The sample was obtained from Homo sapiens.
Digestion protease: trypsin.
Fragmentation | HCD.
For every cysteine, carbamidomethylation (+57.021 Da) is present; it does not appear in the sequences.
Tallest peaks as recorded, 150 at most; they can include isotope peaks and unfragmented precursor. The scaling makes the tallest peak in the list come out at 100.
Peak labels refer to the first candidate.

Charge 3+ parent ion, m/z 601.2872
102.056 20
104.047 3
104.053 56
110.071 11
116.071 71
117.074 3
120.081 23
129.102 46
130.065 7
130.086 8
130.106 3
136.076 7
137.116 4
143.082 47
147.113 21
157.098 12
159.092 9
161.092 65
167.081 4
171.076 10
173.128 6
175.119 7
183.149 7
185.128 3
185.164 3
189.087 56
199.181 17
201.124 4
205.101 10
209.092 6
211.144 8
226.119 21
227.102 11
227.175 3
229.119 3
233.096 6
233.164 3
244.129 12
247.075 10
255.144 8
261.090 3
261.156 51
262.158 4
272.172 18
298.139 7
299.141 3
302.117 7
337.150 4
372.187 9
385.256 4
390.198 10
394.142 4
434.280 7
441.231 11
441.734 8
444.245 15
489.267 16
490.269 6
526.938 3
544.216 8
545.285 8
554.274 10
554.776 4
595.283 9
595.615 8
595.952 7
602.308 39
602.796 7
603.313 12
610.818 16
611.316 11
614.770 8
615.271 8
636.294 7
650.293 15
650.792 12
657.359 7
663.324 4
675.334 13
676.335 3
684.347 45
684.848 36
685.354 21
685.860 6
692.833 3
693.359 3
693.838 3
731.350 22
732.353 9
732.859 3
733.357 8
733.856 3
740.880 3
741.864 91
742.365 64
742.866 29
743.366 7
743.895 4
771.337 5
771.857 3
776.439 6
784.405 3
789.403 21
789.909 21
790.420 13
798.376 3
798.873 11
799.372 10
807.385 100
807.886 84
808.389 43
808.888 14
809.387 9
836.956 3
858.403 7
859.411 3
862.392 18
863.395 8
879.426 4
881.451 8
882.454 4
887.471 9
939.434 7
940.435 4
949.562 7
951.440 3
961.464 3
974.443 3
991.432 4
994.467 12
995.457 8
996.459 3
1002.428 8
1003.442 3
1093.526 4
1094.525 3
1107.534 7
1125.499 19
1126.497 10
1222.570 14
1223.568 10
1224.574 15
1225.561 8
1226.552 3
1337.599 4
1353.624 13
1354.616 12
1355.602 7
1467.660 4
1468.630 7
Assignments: 102.06 (imm(E)), 104.05 (imm(M)), 120.08 (imm(F)), 129.10 (y1-H2O), 130.09 (y1-NH3), 130.11 (y1-H2O 13C), 147.11 (y1), 161.09 (a2), 171.08 (b2-H2O), 189.09 (b2), 201.12 (int(EV-CO)), 205.10 (int(TM-CO)), 229.12 (int(EV)), 233.10 (int(TM)), 244.13 (y2-NH3), 247.08 (int(MD)), 261.16 (y2), 262.16 (y2 13C), 302.12 (b3-H2O), 372.19 (y3-H2O), 390.20 (y3), 394.14 (int(MDF)), 489.27 (y4), 490.27 (y4 13C), 554.27 (y9++), 554.78 (y9++ 13C), 595.28 (p-H2O+++), 595.62 (p-H2O+++ 13C), 595.95 (p-H2O+++ 13C2), 610.82 (y10++), 611.32 (y10++ 13C), 675.33 (y6), 676.34 (y6 13C), 684.35 (y11++), 684.85 (y11++ 13C), 685.35 (y11++ 13C2), 685.86 (y11++ 13C3), 741.86 (y12++), 742.37 (y12++ 13C), 742.87 (y12++ 13C2), 743.37 (y12++ 13C3), 798.38 (y13-H2O++), 798.87 (y13-NH3++), 799.37 (y13-NH3++ 13C), 807.39 (y13++), 807.89 (y13++ 13C), 808.39 (y13++ 13C2), 808.89 (y13++ 13C3), 951.44 (y8), 1107.53 (y9)
Call: STMDFIRFEGEVENK
Estimated confidence: secure, 99%
Formula: C78H120N20O27S; Error: +2.5 ppm; Matched intensity: 56%; Bonds covered: 11 of 14; Organism: Homo sapiens; Residues the ladder does not order: S1-T2, F8-E9, G10-E11